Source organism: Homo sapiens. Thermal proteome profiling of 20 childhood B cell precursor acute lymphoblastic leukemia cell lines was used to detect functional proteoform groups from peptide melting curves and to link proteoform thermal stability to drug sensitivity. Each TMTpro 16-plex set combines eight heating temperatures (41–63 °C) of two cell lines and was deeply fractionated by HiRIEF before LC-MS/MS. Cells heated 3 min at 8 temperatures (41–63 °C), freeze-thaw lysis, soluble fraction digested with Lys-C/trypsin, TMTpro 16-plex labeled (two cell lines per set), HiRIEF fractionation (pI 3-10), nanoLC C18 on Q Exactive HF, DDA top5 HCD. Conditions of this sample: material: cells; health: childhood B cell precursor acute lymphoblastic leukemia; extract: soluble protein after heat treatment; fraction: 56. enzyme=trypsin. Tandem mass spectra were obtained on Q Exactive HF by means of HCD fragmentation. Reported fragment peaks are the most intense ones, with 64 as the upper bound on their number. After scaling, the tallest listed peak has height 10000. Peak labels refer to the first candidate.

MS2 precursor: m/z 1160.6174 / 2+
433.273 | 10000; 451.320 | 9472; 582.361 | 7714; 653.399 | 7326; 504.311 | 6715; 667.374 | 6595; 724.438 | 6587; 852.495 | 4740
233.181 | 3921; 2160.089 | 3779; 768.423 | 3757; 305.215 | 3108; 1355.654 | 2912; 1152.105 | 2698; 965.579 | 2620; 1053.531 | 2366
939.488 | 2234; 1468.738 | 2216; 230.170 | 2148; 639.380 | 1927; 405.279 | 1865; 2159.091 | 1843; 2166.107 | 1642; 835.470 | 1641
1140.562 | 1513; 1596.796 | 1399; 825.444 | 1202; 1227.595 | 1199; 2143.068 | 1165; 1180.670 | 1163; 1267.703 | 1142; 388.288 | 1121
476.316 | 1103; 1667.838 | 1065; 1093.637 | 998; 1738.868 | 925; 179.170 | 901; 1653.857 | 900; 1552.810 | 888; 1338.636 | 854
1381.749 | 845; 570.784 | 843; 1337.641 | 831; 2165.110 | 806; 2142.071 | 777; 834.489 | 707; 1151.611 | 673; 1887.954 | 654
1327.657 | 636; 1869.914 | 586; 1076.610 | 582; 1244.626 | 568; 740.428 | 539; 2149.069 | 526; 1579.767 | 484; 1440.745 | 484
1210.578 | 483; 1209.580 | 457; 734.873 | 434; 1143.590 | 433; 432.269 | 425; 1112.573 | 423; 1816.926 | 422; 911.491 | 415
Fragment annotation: b1 433.273, y1 451.320, y2 582.361, y3 653.399, b2 504.311, b3 667.374, y4 724.438, y5 852.495, b4 768.423, cleaved tag 305.215, b10 1355.654, precursor-NH3²⁺ 1152.105, y6 965.579, b7 1053.531, b6 939.488, b11 1468.738, a3 639.380, a1 405.279, y5-NH3 835.470, b8 1140.562, b12 1596.796, b5 825.444, b9 1227.595, y8 1180.670, y9 1267.703, a2 476.316, b13 1667.838, y7 1093.637, b14 1738.868, y13 1653.857, y12 1552.810, b10-NH3 1338.636, y10 1381.749, b10-H2O 1337.641, precursor-H2O²⁺ 1151.611, y15 1887.954, a10 1327.657, b15 1869.914, y7-NH3 1076.610, a4 740.428, b12-NH3 1579.767, a11 1440.745, b9-NH3 1210.578, b9-H2O 1209.580, a8 1112.573, y14 1816.926, a6 911.491
Possible identities:
- [+304.2071]-QAYTGNNSSQIQAAMK[+304.2071] [almost certain, 99%]
Formula: C86[13C]14H164N24[15N]4O32S
Calculated mass: 2319.2138 Da
Precursor error: +2.8 ppm
Share of listed intensity explained: 83%
Backbone bonds with an ion: 15 of 15
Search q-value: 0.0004
Organism: Homo sapiens
Precursor neutral mass: 2319.220 Da
Residues whose order the peaks leave open: none